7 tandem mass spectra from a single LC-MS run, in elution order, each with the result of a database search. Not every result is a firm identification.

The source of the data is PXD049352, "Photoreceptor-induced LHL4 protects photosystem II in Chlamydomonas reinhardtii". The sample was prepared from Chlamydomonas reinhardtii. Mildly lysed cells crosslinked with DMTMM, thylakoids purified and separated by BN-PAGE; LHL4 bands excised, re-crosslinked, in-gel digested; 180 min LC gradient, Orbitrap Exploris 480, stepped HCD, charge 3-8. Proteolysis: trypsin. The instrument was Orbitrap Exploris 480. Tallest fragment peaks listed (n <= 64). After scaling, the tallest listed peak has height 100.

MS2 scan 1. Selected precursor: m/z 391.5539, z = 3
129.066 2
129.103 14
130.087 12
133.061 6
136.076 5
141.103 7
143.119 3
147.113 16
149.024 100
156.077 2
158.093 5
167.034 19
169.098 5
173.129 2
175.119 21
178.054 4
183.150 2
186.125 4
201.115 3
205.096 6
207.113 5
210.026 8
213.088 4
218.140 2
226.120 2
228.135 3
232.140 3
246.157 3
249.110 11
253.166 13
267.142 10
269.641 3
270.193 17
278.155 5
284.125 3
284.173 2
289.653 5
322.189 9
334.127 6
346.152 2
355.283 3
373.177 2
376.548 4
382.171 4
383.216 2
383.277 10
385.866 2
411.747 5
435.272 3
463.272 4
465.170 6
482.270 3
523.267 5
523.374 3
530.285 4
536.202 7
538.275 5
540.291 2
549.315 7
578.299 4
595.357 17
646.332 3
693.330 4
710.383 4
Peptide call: IRIPDDK(cam)MK 75% or anything else 25%
Fragment matches: 129.103 [y1-H2O], 130.087 [y1-NH3], 147.113 [y1], 232.140 [y3 2+], 253.166 [b2-NH3], 270.193 [b2], 278.155 [y2], 289.653 [y4 2+], 355.283 [a3], 383.277 [b3], 463.272 [y3], 530.285 [y8 2+], 578.299 [y4], 595.357 [b5], 693.330 [y5], 710.383 [b6]

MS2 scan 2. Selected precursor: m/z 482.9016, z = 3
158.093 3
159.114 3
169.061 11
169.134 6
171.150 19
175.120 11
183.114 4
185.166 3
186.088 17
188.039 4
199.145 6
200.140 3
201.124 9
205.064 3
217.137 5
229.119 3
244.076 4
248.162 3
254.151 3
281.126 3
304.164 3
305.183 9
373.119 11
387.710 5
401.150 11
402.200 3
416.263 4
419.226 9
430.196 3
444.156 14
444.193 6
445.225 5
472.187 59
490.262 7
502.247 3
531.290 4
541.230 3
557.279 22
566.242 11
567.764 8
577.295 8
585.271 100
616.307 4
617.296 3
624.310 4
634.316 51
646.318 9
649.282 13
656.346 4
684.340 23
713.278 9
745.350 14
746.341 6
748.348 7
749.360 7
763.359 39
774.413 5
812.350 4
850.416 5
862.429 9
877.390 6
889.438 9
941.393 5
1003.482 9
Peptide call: M(ox)AAE(-h2o)AIVEGSANGTK 85% or anything else 15%
PTMs: oxidation on M1 and dehydration on E4; Molecular formula: C59H99N17O23S; Protein: Geranylgeranyl diphosphate reductase, chloroplastic (CHLRE_01g050950v5, A8HNE8); Residues: 377-391; Order taken from the database: M1-E4, T14-K15
Fragment matches: 158.093 [internal-AN-CO], 186.088 [internal-AN], 201.124 [internal-VE-CO], 229.119 [internal-VE], 248.162 [y2], 305.183 [y3], 401.150 [b4], 402.200 [y4-NH3], 419.226 [y4], 444.193 [a5], 472.187 [b5], 490.262 [y5], 557.279 [a6], 577.295 [y6], 585.271 [b6], 616.307 [y7-H2O], 617.296 [y7-NH3], 634.316 [y7], 656.346 [a7], 684.340 [b7], 745.350 [y8-H2O], 763.359 [y8], 862.429 [y9]

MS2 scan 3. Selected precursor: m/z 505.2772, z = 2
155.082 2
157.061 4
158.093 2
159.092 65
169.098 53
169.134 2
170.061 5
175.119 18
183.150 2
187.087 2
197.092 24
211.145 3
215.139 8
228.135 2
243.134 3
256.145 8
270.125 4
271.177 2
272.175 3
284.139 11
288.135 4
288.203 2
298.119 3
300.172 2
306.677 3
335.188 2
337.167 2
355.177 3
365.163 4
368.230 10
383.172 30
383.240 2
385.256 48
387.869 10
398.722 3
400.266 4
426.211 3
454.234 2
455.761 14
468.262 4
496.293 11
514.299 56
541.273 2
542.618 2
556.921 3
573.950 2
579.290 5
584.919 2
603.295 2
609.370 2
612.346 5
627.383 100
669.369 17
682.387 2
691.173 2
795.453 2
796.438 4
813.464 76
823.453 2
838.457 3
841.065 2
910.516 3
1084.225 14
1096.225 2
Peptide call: (ac)-GPWLEPLR 85% or anything else 15%
PTMs: acetylation on the N-terminus; Molecular formula: C48H72N12O12; Protein: Photosystem II CP43 reaction center protein (psbC, P10898); Residues: 351-358; Order taken from the database: none
Fragment matches: 158.093 [y1-NH3], 159.092 [W immonium], 169.098 [a2], 175.119 [y1], 183.150 [internal-PL-CO], 197.092 [b2], 211.145 [internal-PL], 215.139 [internal-LE-CO], 243.134 [internal-LE], 256.145 [internal-PW-CO], 271.177 [y2-NH3], 272.175 [internal-WL-CO], 284.139 [internal-PW], 288.203 [y2], 300.172 [internal-WL], 355.177 [a3], 365.163 [b3-H2O], 368.230 [y3-NH3], 383.172 [b3], 385.256 [y3], 398.722 [y6-NH3 2+], 455.761 [y7 2+], 496.293 [y4-H2O], 514.299 [y4], 609.370 [y5-H2O], 627.383 [y5], 795.453 [y6-H2O], 796.438 [y6-NH3], 813.464 [y6], 910.516 [y7]

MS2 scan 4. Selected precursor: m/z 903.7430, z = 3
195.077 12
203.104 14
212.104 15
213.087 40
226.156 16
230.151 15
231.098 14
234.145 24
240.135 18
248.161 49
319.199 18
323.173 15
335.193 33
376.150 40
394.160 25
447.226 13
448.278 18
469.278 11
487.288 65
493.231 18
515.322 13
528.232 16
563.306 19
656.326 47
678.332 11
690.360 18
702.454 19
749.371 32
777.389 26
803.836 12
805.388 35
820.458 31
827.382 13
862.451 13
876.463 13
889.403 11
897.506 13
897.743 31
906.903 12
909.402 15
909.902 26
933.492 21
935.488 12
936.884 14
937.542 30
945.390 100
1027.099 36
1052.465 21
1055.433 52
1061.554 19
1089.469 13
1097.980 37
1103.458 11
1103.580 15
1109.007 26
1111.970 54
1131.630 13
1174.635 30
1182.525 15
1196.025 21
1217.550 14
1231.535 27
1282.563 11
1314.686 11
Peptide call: no reliable match

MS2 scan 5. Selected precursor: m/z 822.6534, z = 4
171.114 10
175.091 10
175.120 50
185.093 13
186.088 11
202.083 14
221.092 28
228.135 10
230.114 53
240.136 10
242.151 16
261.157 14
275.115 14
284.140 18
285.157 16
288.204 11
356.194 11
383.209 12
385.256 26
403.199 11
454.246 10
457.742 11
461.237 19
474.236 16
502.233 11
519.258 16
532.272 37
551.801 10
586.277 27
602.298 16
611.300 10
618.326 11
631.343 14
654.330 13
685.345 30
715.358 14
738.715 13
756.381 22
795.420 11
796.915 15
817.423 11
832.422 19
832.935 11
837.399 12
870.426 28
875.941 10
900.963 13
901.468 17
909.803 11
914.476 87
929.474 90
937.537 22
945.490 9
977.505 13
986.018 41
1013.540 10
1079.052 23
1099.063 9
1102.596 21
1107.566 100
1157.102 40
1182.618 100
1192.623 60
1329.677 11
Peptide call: TGAMNSGDGIAVGWLGHASFKDQEGRE(-h2o)LFVR 10% or TGAMNSGDGIAVGWLGHASFKDQE(-h2o)GRELFVR 10% or TGAMNSGDGIAVGWLGHASFKD(-h2o)QEGRELFVR 5% or TGAMNSGDGIAVGWLGHAS(-h2o)FKDQEGRELFVR 5% or anything else 70%
Fragment matches (best match): 175.120 [y1], 228.135 [internal-AVG], 230.114 [b3], 242.151 [internal-GIA], 519.258 [internal-FKDQ], 738.715 [y19 3+], 795.420 [y21 3+], 796.915 [y13 2+], 900.963 [y15 2+], 901.468 [y15 2+ 13C], 929.474 [y16 2+], 977.505 [y17-NH3 2+], 986.018 [y17 2+], 1079.052 [y18 2+], 1099.063 [y19-NH3 2+], 1107.566 [y19 2+], 1157.102 [y20 2+], 1192.623 [y21 2+]

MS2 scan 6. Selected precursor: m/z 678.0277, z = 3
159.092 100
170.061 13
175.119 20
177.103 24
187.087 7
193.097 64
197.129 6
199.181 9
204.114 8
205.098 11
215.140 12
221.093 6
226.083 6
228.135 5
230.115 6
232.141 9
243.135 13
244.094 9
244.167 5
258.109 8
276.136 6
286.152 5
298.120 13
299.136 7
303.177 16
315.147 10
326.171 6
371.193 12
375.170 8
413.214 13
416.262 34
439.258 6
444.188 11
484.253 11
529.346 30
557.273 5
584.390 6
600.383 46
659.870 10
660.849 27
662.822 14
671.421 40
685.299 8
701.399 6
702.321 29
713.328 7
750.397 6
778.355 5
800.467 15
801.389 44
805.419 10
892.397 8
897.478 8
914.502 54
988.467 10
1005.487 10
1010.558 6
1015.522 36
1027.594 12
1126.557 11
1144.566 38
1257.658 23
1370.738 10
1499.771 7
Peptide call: GFAGANLM(ox)NLLNEAAILAGR 99%
PTMs: oxidation on M8; Molecular formula: C88H146N26O27S; Protein: AAA+ ATPase domain-containing protein (CHLRE_17g720050v5, A8J6C7); Residues: 419-438; Order taken from the database: G1-F2, G4-M8
Fragment matches: 175.119 [y1], 177.103 [a2], 187.087 [b2-H2O], 205.098 [b2], 232.141 [y2], 276.136 [b3], 286.152 [y3-NH3], 303.177 [y3], 315.147 [b4-H2O], 375.170 [internal-NLM(ox)], 416.262 [y4], 529.346 [y5], 600.383 [y6], 671.421 [y7], 778.355 [b8], 800.467 [y8], 892.397 [b9], 897.478 [y9-NH3], 914.502 [y9], 988.467 [b10-NH3], 1005.487 [b10], 1010.558 [y10-NH3], 1027.594 [y10]

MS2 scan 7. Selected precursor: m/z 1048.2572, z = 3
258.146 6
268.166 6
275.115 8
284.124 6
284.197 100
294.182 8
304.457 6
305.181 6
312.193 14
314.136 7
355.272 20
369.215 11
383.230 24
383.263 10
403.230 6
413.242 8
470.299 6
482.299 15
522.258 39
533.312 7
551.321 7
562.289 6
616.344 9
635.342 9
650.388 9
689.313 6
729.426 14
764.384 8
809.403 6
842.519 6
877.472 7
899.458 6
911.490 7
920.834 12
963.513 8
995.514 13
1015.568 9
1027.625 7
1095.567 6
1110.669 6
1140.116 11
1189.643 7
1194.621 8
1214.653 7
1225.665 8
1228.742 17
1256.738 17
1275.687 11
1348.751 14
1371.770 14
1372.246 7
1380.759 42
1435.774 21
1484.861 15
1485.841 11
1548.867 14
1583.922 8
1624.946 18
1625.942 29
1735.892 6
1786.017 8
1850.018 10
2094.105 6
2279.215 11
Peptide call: VLAVPLTAVSVQDTTVLNFM(ox)K(cam)ILNVLDR 40% or anything else 60%
Fragment matches: 258.146 [internal-AVS], 268.166 [internal-AVP], 284.197 [b3], 294.182 [internal-PLT-H2O], 312.193 [internal-PLT], 355.272 [a4], 383.230 [internal-PLTA], 383.263 [b4], 403.230 [y3], 413.242 [y7-NH3 2+], 482.299 [internal-PLTAV], 616.344 [y5], 729.426 [y6], 842.519 [y7], 1027.625 [y8], 1110.669 [y9-CH4SO], 1140.116 [y19 2+], 1189.643 [y20 2+], 1275.687 [y22 2+], 1348.751 [y24-CH4SO 2+], 1371.770 [y11-CH4SO], 1372.246 [y24-NH3 2+], 1380.759 [y24 2+], 1435.774 [y11], 1484.861 [y12-CH4SO], 1548.867 [y12], 1583.922 [y13-CH4SO], 1786.017 [y15-CH4SO], 1850.018 [y15], 2279.215 [y19]